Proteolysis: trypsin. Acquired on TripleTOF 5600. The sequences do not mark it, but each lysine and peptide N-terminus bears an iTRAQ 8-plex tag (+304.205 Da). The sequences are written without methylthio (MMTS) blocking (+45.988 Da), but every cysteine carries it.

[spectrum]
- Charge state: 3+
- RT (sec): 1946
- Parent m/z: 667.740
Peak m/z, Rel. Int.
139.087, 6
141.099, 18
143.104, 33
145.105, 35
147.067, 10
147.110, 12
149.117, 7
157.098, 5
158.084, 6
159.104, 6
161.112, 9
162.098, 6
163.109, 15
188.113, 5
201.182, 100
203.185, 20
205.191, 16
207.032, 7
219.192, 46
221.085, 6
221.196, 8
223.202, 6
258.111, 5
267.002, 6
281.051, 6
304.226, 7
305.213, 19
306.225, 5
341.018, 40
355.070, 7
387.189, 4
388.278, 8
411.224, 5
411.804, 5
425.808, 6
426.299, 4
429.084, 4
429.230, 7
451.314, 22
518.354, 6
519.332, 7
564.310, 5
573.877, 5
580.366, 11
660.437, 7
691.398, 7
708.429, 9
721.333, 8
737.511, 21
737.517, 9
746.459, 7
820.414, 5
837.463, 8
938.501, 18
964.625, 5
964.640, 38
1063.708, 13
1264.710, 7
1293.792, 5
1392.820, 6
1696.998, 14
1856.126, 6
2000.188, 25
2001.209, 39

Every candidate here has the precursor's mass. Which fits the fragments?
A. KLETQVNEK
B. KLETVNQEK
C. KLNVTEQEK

Select C (KLNVTEQEK). Series b and y, matched ions: 5 for A, 7 for B and 11 for C.

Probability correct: 0.99
Matched peaks: precursor+ (2001.21) | b3+ (964.64) | y1+ (451.31) | b1+ (737.51) | tag ion (305.21) | y5+ (938.50) | b4+ (1063.71) | y2+ (580.37) | y3+ (708.43) | y4+ (837.46) | y3-NH3+ (691.40) | y8+ (1264.71) | b2++ (425.81) | b5-H2O++ (573.88) | b6+ (1293.79)